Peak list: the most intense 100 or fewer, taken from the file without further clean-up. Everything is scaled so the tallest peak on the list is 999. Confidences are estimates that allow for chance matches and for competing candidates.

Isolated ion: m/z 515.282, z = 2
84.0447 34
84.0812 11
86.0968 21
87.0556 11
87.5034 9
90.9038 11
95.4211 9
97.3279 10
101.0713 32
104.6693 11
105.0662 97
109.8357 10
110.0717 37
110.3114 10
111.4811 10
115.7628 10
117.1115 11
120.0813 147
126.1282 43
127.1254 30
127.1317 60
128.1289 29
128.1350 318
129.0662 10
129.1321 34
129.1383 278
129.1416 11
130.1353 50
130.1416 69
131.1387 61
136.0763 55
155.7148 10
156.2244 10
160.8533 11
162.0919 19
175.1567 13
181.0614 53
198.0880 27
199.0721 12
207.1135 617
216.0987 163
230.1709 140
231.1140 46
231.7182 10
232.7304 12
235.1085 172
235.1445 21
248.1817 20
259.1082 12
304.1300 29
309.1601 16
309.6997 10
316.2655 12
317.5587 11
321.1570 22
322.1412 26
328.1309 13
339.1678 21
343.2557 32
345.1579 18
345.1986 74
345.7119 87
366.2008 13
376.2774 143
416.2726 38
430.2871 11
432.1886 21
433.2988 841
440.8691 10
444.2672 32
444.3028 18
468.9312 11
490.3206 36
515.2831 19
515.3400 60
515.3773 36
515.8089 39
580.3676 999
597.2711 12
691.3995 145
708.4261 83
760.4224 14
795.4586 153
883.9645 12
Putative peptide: SFSQFGK(+229.16) (prob. 0.98)
Mods: a TMT 6/10/11-plex tag on K7
Elemental formula: C45[13C]4H73N10[15N]O13
Calculated mass: 1028.5494 Da
Explained intensity: 80%
Cleavages seen: 5 of 6
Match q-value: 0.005
Source protein: Heterogeneous nuclear ribonucleoprotein Q (Syncrip, Q7TMK9)
Observed mass: 1028.549 Da
Stretches of unproven order: S1-F2
Peak annotations:
| m/z | ion |
|---|---|
| 84.0447 | imm(Q-NH3) |
| 101.0713 | imm(Q) |
| 120.0813 | imm(F) |
| 126.1282 | tag reporter |
| 127.1254 | tag reporter |
| 127.1317 | tag reporter |
| 128.1289 | tag reporter |
| 128.1350 | tag reporter |
| 129.1321 | tag reporter |
| 129.1383 | tag reporter |
| 129.1416 | tag reporter |
| 130.1353 | tag reporter |
| 130.1416 | tag reporter |
| 131.1387 | tag reporter |
| 198.0880 | SQ-H2O internal |
| 207.1135 | a2 |
| 216.0987 | SQ internal |
| 230.1709 | intact tag |
| 235.1085 | b2 |
| 304.1300 | b3-H2O |
| 322.1412 | b3 |
| 376.2774 | y1 |
| 416.2726 | y2-NH3 |
| 432.1886 | b4-H2O |
| 433.2988 | y2 |
| 515.2831 | precursor^2 |
| 580.3676 | y3 |
| 597.2711 | b5 |
| 691.3995 | y4-NH3 |
| 708.4261 | y4 |
| 795.4586 | y5 |

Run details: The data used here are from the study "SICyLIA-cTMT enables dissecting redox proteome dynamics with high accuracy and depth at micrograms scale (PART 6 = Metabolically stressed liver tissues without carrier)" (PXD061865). Origin (species): Mus musculus. Sample conditions: strain: C57BL/6J background; material: liver; tmt channels: wild type and ob/ob mouse livers. enzyme=trypsin. The instrument used was Orbitrap Fusion Lumos. Fragment m/z values are singly charged equivalents where a charge could be assigned, and as recorded otherwise.